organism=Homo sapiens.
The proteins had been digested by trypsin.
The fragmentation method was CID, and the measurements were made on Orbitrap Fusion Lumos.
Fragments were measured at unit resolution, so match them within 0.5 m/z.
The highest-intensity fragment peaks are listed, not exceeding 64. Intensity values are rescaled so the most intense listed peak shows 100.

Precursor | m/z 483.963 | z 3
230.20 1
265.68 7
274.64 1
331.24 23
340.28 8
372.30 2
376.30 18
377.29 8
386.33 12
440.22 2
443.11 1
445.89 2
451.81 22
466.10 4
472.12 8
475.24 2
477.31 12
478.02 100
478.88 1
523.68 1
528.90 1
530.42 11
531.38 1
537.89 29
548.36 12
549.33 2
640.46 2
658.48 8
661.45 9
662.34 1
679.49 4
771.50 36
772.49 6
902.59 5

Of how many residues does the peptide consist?
Number of residues: 9.

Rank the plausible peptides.
* [+229.1629]-VLDTIMATK[+229.1629] [99%]

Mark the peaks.
331.24 (y4-H2O²⁺), 340.28 (y4²⁺), 376.30 (y1), 386.33 (b5²⁺), 451.81 (b6²⁺), 477.31 (y2), 478.02 (prec-H2O³⁺), 530.42 (y3-H2O), 531.38 (y3-H2O+i), 537.89 (b8²⁺), 548.36 (y3), 549.33 (y3+i), 658.48 (b4), 661.45 (y4-H2O), 662.34 (y4-H2O+i), 679.49 (y4), 771.50 (b5), 772.49 (b5+i), 902.59 (b6)

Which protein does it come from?
Protein mono-ADP-ribosyltransferase PARP14 (PARP14, Q460N5), residues 279 to 287.

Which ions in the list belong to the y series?
y1, y2, y3 and y4.

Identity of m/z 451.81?
The ion b6²⁺ accounts for m/z 451.81: the first 6 residues (VLDTIM), charge 2+.

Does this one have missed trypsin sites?
No missed sites.